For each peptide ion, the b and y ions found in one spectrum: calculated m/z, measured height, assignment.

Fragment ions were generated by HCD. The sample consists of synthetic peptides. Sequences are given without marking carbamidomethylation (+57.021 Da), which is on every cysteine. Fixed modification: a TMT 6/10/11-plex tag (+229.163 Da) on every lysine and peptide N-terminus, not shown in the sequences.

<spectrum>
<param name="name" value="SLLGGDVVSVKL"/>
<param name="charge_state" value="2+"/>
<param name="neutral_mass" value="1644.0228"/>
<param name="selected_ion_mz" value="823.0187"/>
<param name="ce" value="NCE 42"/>
<mass>317.2022 430.2863 489.3598 543.3704 588.4282 600.3918 657.4133 675.4603 757.4713 772.4402 774.5287 871.5087 873.5970 970.5771 988.6240 1045.6455 1057.6091 1102.6670 1156.6775 1215.7510 1328.8351</mass>
<intensity>100.0 91.0 52.0 40.0 18.0 17.0 8.0 42.0 8.0 93.0 15.0 33.0 13.0 23.0 3.0 4.0 16.0 14.0 4.0 7.0 3.0</intensity>
<annotation>"b1" "b2" "y2" "b3" "y3" "b4" "b5" "y4" "b11^2+" "b6" "y5" "b7" "y6" "b8" "y7" "y8" "b9" "y9" "b10" "y10" "y11"</annotation>
</spectrum>

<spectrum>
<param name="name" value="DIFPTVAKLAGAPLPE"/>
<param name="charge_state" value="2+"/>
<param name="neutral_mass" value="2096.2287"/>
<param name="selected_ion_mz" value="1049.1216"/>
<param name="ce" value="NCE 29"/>
<mass>245.1132 345.1971 358.1973 455.2500 458.2812 526.2871 583.3086 605.3496 654.3457 665.9104 702.4024 722.4524 746.9504 757.9709 786.4817 803.4501 822.0002 870.5267 902.5185 927.0687 973.5556 975.5950 1124.6876 1195.7247 1330.8135 1395.8409 1443.8976 1492.8937 1514.9347 1571.9562 1639.9620 1642.9933</mass>
<intensity>35.0 10.0 1.0 11.0 14.0 2.0 1.0 26.0 2.0 6.0 1.0 10.0 1.0 19.0 15.0 2.0 82.0 10.0 4.0 100.0 3.0 1.0 2.0 3.0 2.0 1.0 2.0 8.0 2.0 2.0 3.0 7.0</intensity>
<annotation>"y2" "b1" "y3" "y4" "b2" "y5" "y6" "b3" "y7" "b8^2+" "b4" "b9^2+" "y13^2+" "b10^2+" "b11^2+" "b5" "b12^2+" "b13^2+" "b6" "b14^2+" "b7" "b15^2+" "y9" "y10" "b8" "y12" "b9" "y13" "b10" "b11" "y14" "b12"</annotation>
</spectrum>

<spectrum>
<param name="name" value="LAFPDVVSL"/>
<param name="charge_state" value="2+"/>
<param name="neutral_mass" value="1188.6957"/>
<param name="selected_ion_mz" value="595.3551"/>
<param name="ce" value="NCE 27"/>
<mass>132.1019 219.1339 318.2024 343.2543 414.2914 561.3598 629.3505 773.4395 872.5079 971.5764 1058.6084</mass>
<intensity>10.0 83.0 10.0 2.0 4.0 31.0 1.0 80.0 100.0 48.0 2.0</intensity>
<annotation>"y1" "y2" "y3" "b1" "b2" "b3" "y6" "b5" "b6" "b7" "b8"</annotation>
</spectrum>

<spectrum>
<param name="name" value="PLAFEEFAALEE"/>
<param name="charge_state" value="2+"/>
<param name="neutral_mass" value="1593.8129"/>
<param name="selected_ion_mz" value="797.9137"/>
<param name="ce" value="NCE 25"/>
<mass>148.0604 277.1030 390.1871 461.2242 511.3441 658.4125 787.4551 916.4977 1063.5662 1134.6033 1205.6404 1318.7245</mass>
<intensity>3.8 38.5 26.9 11.5 7.7 11.5 11.5 61.5 26.9 46.2 100.0 30.8</intensity>
<annotation>"y1" "y2" "y3" "y4" "b3" "b4" "b5" "b6" "b7" "b8" "b9" "b10"</annotation>
</spectrum>

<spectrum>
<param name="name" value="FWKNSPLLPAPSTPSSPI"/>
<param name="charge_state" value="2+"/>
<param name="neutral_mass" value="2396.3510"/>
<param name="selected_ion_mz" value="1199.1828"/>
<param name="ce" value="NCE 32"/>
<mass>229.1547 316.1867 377.2386 500.2715 563.3179 601.3192 771.4659 785.4039 806.9844 899.0268 920.5758 949.5507 953.4938 1034.6188 1041.5930 1066.5779 1085.1090 1121.6508 1331.7876 1444.8717 1612.9615</mass>
<intensity>83.6 21.5 6.3 82.3 3.8 16.5 13.9 60.8 100.0 17.7 12.7 36.7 54.4 13.9 6.3 7.6 10.1 34.2 31.6 81.0 29.1</intensity>
<annotation>"y2" "y3" "b1" "y5" "b2" "y6" "b9^2+" "y8" "b10^2+" "b12^2+" "b3" "b13^2+" "y10" "b4" "b15^2+" "y11" "b16^2+" "b5" "b7" "b8" "b10"</annotation>
</spectrum>